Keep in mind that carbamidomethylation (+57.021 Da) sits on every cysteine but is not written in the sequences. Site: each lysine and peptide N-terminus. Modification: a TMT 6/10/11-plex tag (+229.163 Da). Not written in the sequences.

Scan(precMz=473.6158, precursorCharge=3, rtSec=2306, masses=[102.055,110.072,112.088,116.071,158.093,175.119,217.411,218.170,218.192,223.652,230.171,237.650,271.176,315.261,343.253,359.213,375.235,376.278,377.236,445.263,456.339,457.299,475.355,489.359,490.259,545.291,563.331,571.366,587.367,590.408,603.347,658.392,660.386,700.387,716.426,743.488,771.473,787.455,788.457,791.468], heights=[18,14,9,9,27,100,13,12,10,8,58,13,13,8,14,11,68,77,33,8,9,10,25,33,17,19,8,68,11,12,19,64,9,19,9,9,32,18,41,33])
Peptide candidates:
* FPPEETLK | near certain, 99%
Modifications: only the fixed ones | Chemical formula: C61[13C]8H109N11[15N]2O18 | Mass error: +2.3 ppm | Share of listed intensity explained: 25% | Backbone bonds with an ion: 5 of 7 | Neutral mass: 1417.826 Da
Matched peaks:
376.278,y1 +K
489.359,y2 +L
590.408,y3 +T
377.236,b1 +F
700.387,b4 +PPE
102.055,imm. E
230.171,tag ion

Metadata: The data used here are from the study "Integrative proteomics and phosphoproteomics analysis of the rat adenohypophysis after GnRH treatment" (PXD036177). organism=Rattus norvegicus. Conditions of this sample: material: adenohypophysis; multiplexed conditions: negative control and GnRH (gonadorelin) treated. Enzymatic digestion was performed using trypsin. Which instrument and fragmentation? Q Exactive HF and HCD.